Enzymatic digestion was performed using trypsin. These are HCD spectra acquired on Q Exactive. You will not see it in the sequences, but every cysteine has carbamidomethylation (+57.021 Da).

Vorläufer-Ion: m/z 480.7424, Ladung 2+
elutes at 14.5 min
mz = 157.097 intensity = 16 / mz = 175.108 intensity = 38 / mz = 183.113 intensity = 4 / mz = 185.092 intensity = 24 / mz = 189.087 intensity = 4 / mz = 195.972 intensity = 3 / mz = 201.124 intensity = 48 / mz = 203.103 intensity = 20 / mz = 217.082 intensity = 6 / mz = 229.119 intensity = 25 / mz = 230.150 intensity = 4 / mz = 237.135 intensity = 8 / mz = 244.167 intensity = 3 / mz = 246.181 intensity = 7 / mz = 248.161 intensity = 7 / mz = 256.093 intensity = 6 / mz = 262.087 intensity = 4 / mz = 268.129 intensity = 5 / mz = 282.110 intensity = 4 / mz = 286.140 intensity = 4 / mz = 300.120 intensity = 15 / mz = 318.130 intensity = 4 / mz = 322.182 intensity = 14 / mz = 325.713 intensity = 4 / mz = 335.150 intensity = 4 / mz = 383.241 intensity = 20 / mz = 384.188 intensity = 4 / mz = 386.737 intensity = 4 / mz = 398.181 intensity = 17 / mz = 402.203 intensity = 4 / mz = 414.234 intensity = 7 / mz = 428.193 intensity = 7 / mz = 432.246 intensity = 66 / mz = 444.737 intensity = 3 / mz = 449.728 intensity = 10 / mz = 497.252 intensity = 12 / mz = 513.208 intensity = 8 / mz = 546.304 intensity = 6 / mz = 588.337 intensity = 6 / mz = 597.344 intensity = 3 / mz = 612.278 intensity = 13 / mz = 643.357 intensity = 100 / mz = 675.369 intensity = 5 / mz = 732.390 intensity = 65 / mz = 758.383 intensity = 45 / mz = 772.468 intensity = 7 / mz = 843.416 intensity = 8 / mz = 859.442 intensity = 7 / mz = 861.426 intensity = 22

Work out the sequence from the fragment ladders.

Taking the precursor at m/z 480.7424 with its charge of 2+, we get a neutral mass of 959.470 Da.

y series, C-terminal end first, starting from the mass of water plus a proton (19.018):
y2 246.181: +227.163 = a gap that fits K + V (order open)
y3 383.241: +137.060 = H
y4 546.304: +163.063 = Y
y5 643.357: +97.053 = P
y6 758.383: +115.026 = D
The whole peptide (MH+) lies 202.09 above the last y ion, matching a gap that fits A + M, or T + T (order open)

b ions: N-terminus first, starting mass one proton (1.007):
b2 203.103: +202.096 = a gap that fits A + M, or T + T (order open)
b3 318.130: +115.027 = D

Partial sequence: (202.096 Da)DPYH(227.163 Da).

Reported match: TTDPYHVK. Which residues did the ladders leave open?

Gap 202.096 -> TT (202.095)
Gap 227.163 -> VK (227.163)
Calculated mass 959.471 Da; observed 959.470 Da.

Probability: 99%
Labelled peaks:
246.181	y2
383.241	y3
546.304	y4
643.357	y5
322.182	y5 2+
758.383	y6
203.103	b2
318.130	b3
185.092	b2-H2O
300.120	b3-H2O
175.108	a2
189.087	int. TD-CO
217.082	int. TD
237.135	int. HV
398.181	int. PYH
497.252	int. PYHV
513.208	int. DPYH